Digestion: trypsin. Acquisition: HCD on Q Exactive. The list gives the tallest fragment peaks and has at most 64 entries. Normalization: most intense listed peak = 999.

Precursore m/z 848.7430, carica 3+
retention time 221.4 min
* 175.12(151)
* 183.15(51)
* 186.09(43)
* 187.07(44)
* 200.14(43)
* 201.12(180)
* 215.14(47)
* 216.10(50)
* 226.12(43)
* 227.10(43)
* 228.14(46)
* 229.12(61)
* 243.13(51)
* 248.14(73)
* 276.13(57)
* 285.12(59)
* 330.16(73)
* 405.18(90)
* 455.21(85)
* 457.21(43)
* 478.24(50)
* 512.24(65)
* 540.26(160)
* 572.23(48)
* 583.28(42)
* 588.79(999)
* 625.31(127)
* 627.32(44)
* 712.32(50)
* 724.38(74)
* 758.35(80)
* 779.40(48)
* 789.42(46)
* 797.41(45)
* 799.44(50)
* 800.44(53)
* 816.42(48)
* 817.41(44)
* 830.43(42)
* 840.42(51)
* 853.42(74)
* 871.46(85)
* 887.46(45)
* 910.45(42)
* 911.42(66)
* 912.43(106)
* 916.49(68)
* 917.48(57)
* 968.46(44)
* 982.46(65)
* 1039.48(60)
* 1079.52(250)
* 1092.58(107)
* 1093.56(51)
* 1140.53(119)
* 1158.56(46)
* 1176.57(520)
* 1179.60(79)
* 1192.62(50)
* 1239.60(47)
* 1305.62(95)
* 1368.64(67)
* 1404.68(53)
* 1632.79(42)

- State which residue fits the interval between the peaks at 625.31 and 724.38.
  The residue mass of valine (V) is 99.07, which matches the gap of 99.07.

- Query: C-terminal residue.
  It is arginine (R).

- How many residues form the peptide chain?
  The peptide has 23 residues.

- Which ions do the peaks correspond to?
  - y1, 175.12
- b2, 201.12
- IE-CO internal, 215.14
- AGP internal, 226.12
- EP internal, 227.10
- VE internal, 229.12
- IE internal, 243.13
- b3, 330.16
- PLED internal, 455.21
- PMVE internal, 457.21
- y4, 478.24
- y9²⁺, 540.26
- y10²⁺, 588.79
- y5, 625.31
- y6, 724.38
- b8-H2O, 779.40
- b8, 797.41
- y7, 853.42
- b9, 912.43
- y8, 982.46
- y9, 1079.52
- b11, 1140.53
- y10-H2O, 1158.56
- y10, 1176.57
- b12, 1239.60
- y11, 1305.62
- b13, 1368.64
- y12, 1404.68
- y14, 1632.79

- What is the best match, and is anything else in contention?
  #1 SIEAGPLEDPMVEPPEEVFAMTR	very strong

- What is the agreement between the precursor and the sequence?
  The expected m/z is 848.7381, making the error +5.8 ppm.